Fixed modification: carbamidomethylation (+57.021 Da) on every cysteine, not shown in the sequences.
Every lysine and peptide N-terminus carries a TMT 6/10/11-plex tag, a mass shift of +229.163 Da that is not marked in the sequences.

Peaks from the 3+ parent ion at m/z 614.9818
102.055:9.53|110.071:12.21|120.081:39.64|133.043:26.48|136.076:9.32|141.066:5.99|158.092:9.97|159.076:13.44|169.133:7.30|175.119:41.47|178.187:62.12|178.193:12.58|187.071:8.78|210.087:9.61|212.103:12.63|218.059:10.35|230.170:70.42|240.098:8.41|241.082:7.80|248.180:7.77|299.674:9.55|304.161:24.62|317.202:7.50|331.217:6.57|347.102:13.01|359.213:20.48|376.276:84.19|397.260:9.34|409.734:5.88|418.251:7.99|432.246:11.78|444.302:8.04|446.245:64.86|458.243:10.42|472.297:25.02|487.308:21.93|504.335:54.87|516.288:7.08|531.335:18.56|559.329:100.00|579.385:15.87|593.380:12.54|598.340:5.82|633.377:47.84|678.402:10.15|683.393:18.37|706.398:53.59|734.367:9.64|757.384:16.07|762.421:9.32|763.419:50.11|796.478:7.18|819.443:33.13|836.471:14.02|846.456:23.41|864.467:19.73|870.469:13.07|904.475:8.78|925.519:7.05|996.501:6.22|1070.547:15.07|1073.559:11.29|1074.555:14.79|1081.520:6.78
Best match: SEIFGTCGEEQK 99%
Modified residues: only the fixed ones | Theoretical neutral mass: 1841.9235 Da | Precursor mass error: +0.0 ppm | Backbone bonds with an ion: 11 of 11 | Protein: Microtubule-actin cross-linking factor 1, isoforms 6/7 (MACF1, O94854) | Position in protein: 1863-1874 | Measured neutral mass: 1841.924 Da
Fragment matches:
102.055:9.53 [imm(E)]|110.071:12.21 [unknown]|120.081:39.64 [imm(F)]|133.043:26.48 [imm(C(cam))]|136.076:9.32 [unknown]|141.066:5.99 [internal GT-H2O]|158.092:9.97 [unknown]|159.076:13.44 [internal GT]|169.133:7.30 [unknown]|175.119:41.47 [unknown]|178.187:62.12 [unknown]|178.193:12.58 [unknown]|187.071:8.78 [internal GE]|210.087:9.61 [unknown]|212.103:12.63 [unknown]|218.059:10.35 [internal CG]|230.170:70.42 [tag ion]|240.098:8.41 [unknown]|241.082:7.80 [unknown]|248.180:7.77 [unknown]|299.674:9.55 [unknown]|304.161:24.62 [unknown]|317.202:7.50 [b1]|331.217:6.57 [unknown]|347.102:13.01 [internal CGE]|359.213:20.48 [unknown]|376.276:84.19 [y1]|397.260:9.34 [unknown]|409.734:5.88 [unknown]|418.251:7.99 [a2]|432.246:11.78 [unknown]|444.302:8.04 [unknown]|446.245:64.86 [b2]|458.243:10.42 [unknown]|472.297:25.02 [unknown]|487.308:21.93 [y2-NH3]|504.335:54.87 [y2]|516.288:7.08 [unknown]|531.335:18.56 [a3]|559.329:100.00 [b3]|579.385:15.87 [unknown]|593.380:12.54 [unknown]|598.340:5.82 [unknown]|633.377:47.84 [y3]|678.402:10.15 [a4]|683.393:18.37 [unknown]|706.398:53.59 [b4]|734.367:9.64 [unknown]|757.384:16.07 [unknown]|762.421:9.32 [y4]|763.419:50.11 [b5]|796.478:7.18 [unknown]|819.443:33.13 [y5]|836.471:14.02 [a6]|846.456:23.41 [b6-H2O]|864.467:19.73 [b6]|870.469:13.07 [unknown]|904.475:8.78 [unknown]|925.519:7.05 [unknown]|996.501:6.22 [unknown]|1070.547:15.07 [unknown]|1073.559:11.29 [unknown]|1074.555:14.79 [unknown]|1081.520:6.78 [b8]

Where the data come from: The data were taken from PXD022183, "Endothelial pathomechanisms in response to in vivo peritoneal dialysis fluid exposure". The sample analysed here came from Homo sapiens. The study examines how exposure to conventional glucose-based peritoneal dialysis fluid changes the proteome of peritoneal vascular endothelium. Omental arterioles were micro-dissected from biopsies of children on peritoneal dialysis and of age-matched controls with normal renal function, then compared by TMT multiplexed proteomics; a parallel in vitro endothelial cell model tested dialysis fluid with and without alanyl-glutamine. Protein cleavage by trypsin. Spectra were recorded on Q Exactive using HCD fragmentation.